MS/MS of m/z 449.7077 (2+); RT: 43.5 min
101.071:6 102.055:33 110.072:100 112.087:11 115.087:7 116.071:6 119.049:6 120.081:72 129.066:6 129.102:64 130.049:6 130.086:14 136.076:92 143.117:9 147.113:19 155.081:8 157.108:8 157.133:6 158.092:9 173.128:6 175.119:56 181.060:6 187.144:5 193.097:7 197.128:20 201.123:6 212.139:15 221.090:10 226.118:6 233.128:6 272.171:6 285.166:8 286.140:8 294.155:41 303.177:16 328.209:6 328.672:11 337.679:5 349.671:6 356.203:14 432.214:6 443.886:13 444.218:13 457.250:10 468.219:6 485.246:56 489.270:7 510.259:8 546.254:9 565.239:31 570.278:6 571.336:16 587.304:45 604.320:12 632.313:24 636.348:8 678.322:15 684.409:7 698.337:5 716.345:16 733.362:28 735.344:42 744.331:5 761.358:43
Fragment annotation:
102.055  immonium E
112.087  immonium R-NH3
136.076  immonium Y
157.108  y1-H2O
158.092  y1-NH3
175.119  y1
193.097  a2
221.090  b2
565.239  y4
678.322  y5
735.344  y6
Rank 1: YGLSC(pam)ER
Estimated confidence: 0.70
Alternatives: nothing close
Precursor neutral mass: 897.401 Da

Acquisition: Material from Mus musculus was analysed. The sample: genotype: wild type; material: intestine; extract: integral membrane fraction (carbonate-extracted); time: adult. Proteins were subjected to digestion with trypsin.